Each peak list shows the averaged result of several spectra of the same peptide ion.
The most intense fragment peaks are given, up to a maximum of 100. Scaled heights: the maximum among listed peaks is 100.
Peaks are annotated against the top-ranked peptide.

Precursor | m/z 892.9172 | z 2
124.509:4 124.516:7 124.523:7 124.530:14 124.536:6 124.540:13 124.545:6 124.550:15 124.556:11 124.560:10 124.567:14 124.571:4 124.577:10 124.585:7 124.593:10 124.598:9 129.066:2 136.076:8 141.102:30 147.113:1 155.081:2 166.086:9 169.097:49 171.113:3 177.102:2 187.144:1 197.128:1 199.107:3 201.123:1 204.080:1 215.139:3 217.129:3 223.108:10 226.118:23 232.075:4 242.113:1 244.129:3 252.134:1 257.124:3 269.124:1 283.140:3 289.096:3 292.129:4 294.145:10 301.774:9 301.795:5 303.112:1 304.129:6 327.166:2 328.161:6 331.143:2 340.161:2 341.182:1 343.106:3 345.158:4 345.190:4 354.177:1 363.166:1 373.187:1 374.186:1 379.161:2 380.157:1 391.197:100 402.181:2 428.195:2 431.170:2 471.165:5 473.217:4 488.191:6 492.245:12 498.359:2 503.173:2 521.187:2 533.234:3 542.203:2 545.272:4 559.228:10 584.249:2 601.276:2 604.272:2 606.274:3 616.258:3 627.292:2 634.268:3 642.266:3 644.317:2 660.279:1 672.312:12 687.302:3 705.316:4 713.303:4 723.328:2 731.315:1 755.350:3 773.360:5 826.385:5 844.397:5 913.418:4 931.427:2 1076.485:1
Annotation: 129.07: b2; 136.08: imm. Y; 166.09: y1; 223.11: y2; 226.12: internal PAG; 257.12: internal GAQ; 294.15: y3; 327.17: internal TPAG; 328.16: b4; 341.18: internal ATPA; 345.16: internal C[Carbamidomethyl]AI; 363.17: internal YQA; 373.19: y4-H2O; 379.16: internal SYQ; 391.20: y4; 431.17: internal AQC[Carbamidomethyl]A; 471.17: b5-NH3; 473.22: internal QC[Carbamidomethyl]AI; 488.19: b5; 492.25: y5; 542.20: b6-NH3; 545.27: y6-H2O; 559.23: b6; 644.32: a7; 672.31: b7; 755.35: b8-H2O; 773.36: b8; 826.39: b9-H2O; 844.40: b9; 913.42: b10-H2O; 931.43: b10; 1076.49: b11-H2O
Peptide: AGAQC[Carbamidomethyl]AITASYQATPAGF [confident]
PTMs: carbamidomethylation on C5
Formula: C77H117N21O26S
Share of listed intensity explained: 43%
Species: Escherichia coli
Stretches of unproven order: A1-G2, A3-Q4, Y11-A13

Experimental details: Sample species: Escherichia coli. Dissociation method: HCD.